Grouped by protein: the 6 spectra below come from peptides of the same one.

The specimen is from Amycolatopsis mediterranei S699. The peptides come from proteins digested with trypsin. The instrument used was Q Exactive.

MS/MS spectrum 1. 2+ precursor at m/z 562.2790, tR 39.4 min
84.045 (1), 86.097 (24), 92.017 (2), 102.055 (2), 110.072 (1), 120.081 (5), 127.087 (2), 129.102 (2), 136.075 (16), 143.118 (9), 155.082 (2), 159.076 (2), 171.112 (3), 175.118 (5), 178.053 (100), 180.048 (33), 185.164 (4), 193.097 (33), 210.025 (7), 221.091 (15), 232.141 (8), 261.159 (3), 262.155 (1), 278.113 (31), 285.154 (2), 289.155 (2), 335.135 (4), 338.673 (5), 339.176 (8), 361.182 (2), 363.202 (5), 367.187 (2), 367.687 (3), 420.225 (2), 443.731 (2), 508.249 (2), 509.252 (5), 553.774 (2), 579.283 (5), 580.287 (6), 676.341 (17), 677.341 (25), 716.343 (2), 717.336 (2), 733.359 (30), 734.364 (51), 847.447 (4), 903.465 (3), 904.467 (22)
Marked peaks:
y1 175.118
y2 232.141
y3 361.182
y4 508.249
y5 579.283
y6 676.341
y6²⁺ 338.673
y7 733.359
y7²⁺ 367.187
y9 903.465
b2 221.091
b3 278.113
a2 193.097
E-H2O immonium 84.045
L/I immonium 86.097
E immonium 102.055
F immonium 120.081
Y immonium 136.075
Peptide call: GYGLGPAFEGR
Chance of being right: 0.99
Other candidates: none found

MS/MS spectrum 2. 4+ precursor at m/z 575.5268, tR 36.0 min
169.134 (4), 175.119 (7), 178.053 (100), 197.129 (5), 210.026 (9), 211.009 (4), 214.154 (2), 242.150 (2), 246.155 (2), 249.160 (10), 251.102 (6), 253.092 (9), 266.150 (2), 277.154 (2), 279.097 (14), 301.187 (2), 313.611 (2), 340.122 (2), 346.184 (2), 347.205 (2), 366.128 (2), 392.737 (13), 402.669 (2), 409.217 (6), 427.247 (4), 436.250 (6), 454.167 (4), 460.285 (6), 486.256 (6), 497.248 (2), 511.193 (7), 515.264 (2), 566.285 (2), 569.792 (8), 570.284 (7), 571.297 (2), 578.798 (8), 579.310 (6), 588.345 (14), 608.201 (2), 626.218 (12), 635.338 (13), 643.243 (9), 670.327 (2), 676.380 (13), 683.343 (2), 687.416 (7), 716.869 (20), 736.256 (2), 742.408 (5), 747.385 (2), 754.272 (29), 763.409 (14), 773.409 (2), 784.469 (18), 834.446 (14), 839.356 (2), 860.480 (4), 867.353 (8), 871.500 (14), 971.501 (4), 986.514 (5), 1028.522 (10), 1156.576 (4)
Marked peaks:
y1 175.119
y2 246.155
y3 409.217
y6 676.380
y7 763.409
y8 834.446
y9 971.501
y9²⁺ 486.256
y10 1028.522
y11 1156.576
y11²⁺ 578.798
y12²⁺ 635.338
y13²⁺ 716.869
y14²⁺ 773.409
b2 253.092
b3 340.122
b5 454.167
b6 511.193
b7 626.218
b7²⁺ 313.611
b8 754.272
b9 867.353
y11-H2O²⁺ 569.792
y11-NH3²⁺ 570.284
b7-H2O 608.201
b8-H2O 736.256
internal-QI-CO 214.154
internal-QI 242.150
internal-IY-CO 249.160
internal-IY 277.154
Peptide call: DHSGGGDQIYIQGHASPGIYAR
Chance of being right: 0.99
Other candidates: none found
Apparently also in the isolation window: YDSPVQLTAR [z=2] - b2 279.097, y3 347.205, b3 366.128, y4 460.285, y5 588.345, y6 687.416, y7 784.469, y8 871.500

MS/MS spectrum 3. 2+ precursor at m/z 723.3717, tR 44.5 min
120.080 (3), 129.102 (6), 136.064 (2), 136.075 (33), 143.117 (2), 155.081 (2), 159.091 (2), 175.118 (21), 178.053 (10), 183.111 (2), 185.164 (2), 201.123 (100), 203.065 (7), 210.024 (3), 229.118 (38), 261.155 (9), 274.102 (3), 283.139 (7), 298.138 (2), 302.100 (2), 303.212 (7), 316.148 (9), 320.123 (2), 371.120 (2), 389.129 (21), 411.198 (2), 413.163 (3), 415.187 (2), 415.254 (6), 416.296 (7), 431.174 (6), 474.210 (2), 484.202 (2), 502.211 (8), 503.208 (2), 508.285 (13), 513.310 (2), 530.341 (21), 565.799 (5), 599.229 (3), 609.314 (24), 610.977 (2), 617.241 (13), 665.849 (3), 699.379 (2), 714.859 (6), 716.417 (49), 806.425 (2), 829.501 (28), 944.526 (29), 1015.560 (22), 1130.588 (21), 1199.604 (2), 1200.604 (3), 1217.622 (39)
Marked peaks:
y1 175.118
y2 303.212
y3 416.296
y4 530.341
y5 716.417
y6 829.501
y6²⁺ 415.254
y7 944.526
y8 1015.560
y8²⁺ 508.285
y9 1130.588
y9²⁺ 565.799
y10 1217.622
y10²⁺ 609.314
b2 229.118
b3 316.148
b4 431.174
b5 502.211
b6 617.241
y4-NH3 513.310
y10-H2O 1199.604
y10-NH3 1200.604
b3-H2O 298.138
b4-H2O 413.163
b5-H2O 484.202
b6-H2O 599.229
a2 201.123
parent-NH3²⁺ 714.859
internal-SD 203.065
internal-SDA 274.102
internal-SDAD 389.129
W immonium 159.091
Peptide call: DLSDADIWNLKR
Chance of being right: 0.99
Other candidates: none found

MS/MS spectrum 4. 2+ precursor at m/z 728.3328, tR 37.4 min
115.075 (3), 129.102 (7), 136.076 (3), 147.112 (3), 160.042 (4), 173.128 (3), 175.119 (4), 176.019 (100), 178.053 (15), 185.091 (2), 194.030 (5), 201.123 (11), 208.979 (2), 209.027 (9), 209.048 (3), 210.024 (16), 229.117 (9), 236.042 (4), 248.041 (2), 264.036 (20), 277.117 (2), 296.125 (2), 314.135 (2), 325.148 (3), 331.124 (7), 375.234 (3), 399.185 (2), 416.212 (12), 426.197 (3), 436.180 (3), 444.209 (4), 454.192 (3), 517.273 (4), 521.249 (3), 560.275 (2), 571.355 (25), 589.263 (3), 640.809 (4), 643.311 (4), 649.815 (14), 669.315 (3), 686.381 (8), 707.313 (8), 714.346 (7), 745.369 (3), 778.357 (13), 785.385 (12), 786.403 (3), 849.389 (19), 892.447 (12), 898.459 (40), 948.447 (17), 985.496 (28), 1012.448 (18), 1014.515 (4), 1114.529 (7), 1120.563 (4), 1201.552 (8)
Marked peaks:
y1 175.119
y4 521.249
y6 707.313
y7 778.357
y8 849.389
y9 1012.448
b4 331.124
b5 444.209
y6-CH4SO 643.311
y8-CH4SO 785.385
y9-CH4SO 948.447
b5-H2O 426.197
b6-H2O 589.263
a5 416.212
Y immonium 136.076
Peptide call: TGDGLYAAADQM(+15.99)AR
Chance of being right: 0.99
Other candidates: none found
Apparently also in the isolation window: TGPSESPDDPVLSR [z=2] - y3 375.234, y5 571.355, y6 686.381, y8 898.459, y9 985.496, y10 1114.529

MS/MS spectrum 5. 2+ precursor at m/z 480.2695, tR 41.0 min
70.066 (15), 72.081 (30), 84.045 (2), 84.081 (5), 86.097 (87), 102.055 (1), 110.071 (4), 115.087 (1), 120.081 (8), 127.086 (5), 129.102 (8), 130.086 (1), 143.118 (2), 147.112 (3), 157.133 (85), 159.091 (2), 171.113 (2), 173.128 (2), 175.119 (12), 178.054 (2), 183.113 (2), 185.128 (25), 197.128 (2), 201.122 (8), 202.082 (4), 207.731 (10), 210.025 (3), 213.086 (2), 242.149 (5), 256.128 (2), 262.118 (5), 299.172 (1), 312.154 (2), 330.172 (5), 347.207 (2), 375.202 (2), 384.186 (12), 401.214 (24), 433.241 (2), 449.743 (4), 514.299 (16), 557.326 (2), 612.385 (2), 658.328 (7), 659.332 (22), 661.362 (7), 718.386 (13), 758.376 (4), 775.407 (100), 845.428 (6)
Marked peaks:
y1 175.119
y3 401.214
y4 514.299
y5 661.362
y6 718.386
y7 775.407
b2 185.128
b3 242.149
b4 299.172
y3-NH3 384.186
y7-NH3 758.376
a2 157.133
internal-LG-CO 143.118
internal-LG 171.113
internal-GGF 262.118
internal-LGGF 375.202
P immonium 70.066
E-H2O immonium 84.045
L/I immonium 86.097
E immonium 102.055
F immonium 120.081
Peptide call: ALGGFLPER
Chance of being right: 0.99
Other candidates: none found

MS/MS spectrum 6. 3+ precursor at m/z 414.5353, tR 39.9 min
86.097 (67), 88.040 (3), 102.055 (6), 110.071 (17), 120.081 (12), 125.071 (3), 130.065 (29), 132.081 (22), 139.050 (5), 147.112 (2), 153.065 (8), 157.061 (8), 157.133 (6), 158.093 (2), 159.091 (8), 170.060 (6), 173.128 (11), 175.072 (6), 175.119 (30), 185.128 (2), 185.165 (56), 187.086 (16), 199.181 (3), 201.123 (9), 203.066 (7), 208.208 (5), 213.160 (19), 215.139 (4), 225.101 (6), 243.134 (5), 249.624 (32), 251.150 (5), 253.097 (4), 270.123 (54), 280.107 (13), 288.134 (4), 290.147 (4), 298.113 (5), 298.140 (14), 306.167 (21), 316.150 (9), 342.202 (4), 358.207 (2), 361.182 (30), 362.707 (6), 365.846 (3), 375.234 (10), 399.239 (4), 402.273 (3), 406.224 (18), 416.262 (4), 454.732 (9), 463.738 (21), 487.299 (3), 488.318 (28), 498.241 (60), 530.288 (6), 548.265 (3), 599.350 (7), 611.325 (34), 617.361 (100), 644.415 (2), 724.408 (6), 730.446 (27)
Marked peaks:
y1 175.119
y2 290.147
y3 361.182
y4 498.241
y4²⁺ 249.624
y5 611.325
y5²⁺ 306.167
y6 724.408
y6²⁺ 362.707
y7²⁺ 406.224
y8²⁺ 463.738
y1-NH3 158.093
y8-H2O²⁺ 454.732
y9-NH3²⁺ 548.265
a1 102.055
a2 288.134
internal-SL-CO 173.128
internal-DS-CO 175.072
internal-SL 201.123
internal-DS 203.066
internal-LH 251.150
internal-DSL-H2O 298.140
internal-DSL 316.150
L/I immonium 86.097
D immonium 88.040
H immonium 110.071
W immonium 159.091
Peptide call: EWDSLLHADR
Chance of being right: 0.99
Other candidates: none found
Apparently also in the isolation window: VLELSLR [z=2] - b2 213.160, b3 342.202, y3 375.234, y4 488.318, y5 617.361, y6 730.446

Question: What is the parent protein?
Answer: Pyruvate dehydrogenase E1 component (aceE, A0A9R0NTZ8).

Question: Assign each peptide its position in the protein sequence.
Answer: DHSGGGDQIYIQGHASPGIYAR (151-172), EWDSLLHADR (323-332), DLSDADIWNLKR (376-387), GYGLGPAFEGR (419-429), ALGGFLPER (487-495), TGDGLYAAADQMAR (638-651).

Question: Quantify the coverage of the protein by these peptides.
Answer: 78 of 931 amino acid residues (8%).